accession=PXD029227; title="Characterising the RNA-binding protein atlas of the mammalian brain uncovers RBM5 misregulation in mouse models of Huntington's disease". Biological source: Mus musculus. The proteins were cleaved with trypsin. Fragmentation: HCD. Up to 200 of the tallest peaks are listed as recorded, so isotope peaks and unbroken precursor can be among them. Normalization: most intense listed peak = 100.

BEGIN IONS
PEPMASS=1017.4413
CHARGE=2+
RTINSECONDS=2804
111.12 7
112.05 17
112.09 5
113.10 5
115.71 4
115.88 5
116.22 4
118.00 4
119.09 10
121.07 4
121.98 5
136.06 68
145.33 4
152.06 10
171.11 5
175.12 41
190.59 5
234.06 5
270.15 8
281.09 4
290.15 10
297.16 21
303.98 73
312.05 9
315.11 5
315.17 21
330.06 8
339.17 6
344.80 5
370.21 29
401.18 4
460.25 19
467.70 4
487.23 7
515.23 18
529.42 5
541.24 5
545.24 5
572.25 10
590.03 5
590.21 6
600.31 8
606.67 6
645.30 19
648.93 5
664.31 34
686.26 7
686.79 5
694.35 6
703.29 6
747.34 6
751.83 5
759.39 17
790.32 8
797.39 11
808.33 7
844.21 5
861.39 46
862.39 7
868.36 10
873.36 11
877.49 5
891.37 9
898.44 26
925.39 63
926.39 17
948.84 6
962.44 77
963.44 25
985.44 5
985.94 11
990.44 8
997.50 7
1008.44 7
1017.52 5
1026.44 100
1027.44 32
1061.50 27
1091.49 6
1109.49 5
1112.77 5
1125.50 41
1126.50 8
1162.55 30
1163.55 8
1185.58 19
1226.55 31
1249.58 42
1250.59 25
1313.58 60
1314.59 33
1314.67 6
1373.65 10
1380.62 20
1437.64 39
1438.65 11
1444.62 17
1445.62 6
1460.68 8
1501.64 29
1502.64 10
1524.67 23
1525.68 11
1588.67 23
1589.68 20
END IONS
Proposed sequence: LGGSMSGMSTVTGGM[+15.9949]GM[+15.9949]GLDR, 0.99
Elemental formula: C78H136N24O31S4
Precursor error: -0.3 ppm
Matched intensity: 68%
Cleavages seen: 15 of 20
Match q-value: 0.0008
Source protein: Isoform 3 of Myelin expression factor 2 (Myef2, Q8C854-1)
Organism: Mus musculus
Measured neutral mass: 2032.868 Da
Order taken from the database: L1-G2, G3-S4, G14-M15, G16-M17, G18-L19
Marked peaks: 112.09 imm. R-NH3 | 171.11 b2 | 175.12 y1 | 290.15 y2 | 297.16 b4-H2O | 315.17 b4 | 460.25 y4 | 515.23 b6-H2O | 572.25 b7-H2O | 600.31 y6-CH4SO | 664.31 y6 | 703.29 b8-H2O | 747.34 y7-CH4SO | 790.32 b9-H2O | 808.33 b9 | 861.39 y9-CH4SO | 862.39 y9-CH4SO iso1 | 868.36 y8 | 891.37 b10-H2O | 925.39 y9 | 926.39 y9 iso1 | 962.44 y10-CH4SO | 963.44 y10-CH4SO iso1 | 985.44 parent-CH4SO++ | 985.94 parent-CH4SO++ iso1 | 990.44 b11-H2O | 1008.44 b11 | 1026.44 y10 | 1027.44 y10 iso1 | 1061.50 y11-CH4SO | 1091.49 b12-H2O | 1109.49 b12 | 1125.50 y11 | 1126.50 y11 iso1 | 1162.55 y12-CH4SO | 1163.55 y12-CH4SO iso1 | 1226.55 y12 | 1249.58 y13-CH4SO | 1250.59 y13-CH4SO iso1 | 1313.58 y13 | 1314.59 y13 iso1 | 1380.62 y14-CH4SO | 1437.64 y15-CH4SO | 1438.65 y15-CH4SO iso1 | 1444.62 y14 | 1445.62 y14 iso1 | 1501.64 y15 | 1502.64 y15 iso1 | 1524.67 y16-CH4SO | 1525.68 y16-CH4SO iso1 | 1588.67 y16 | 1589.68 y16 iso1